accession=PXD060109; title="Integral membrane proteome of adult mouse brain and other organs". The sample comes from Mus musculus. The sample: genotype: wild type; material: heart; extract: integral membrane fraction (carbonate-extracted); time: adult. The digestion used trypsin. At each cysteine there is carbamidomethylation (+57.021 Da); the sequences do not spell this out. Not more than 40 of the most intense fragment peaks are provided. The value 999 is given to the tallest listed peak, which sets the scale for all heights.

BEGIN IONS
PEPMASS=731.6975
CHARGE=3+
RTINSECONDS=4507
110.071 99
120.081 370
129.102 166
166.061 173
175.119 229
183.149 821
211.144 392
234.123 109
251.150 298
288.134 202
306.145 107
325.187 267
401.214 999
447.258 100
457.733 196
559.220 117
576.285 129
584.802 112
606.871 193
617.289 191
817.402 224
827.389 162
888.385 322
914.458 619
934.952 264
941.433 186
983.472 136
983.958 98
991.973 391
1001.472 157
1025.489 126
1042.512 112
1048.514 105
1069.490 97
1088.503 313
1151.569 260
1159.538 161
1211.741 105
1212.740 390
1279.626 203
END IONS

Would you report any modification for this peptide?
No.

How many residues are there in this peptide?
A total of 19 residues.

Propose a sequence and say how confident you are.
PINPDRETLDQPSLTDPER
Confidence: 99%

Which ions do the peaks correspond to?
175.119 -> y1, 183.149 -> a2, 211.144 -> b2, 325.187 -> b3, 401.214 -> y3, 457.733 -> y8^2, 576.285 -> b10^2, 617.289 -> y5, 817.402 -> y7, 914.458 -> y8, 934.952 -> y16^2, 991.973 -> y17^2, 1001.472 -> b18-NH3^2, 1025.489 -> y9-NH3, 1042.512 -> y9, 1048.514 -> y18^2, 1151.569 -> b10, 1279.626 -> b11

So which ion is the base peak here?
m/z 401.214 is assigned as y3, that is, the last 3 residues (PER), charge 1+.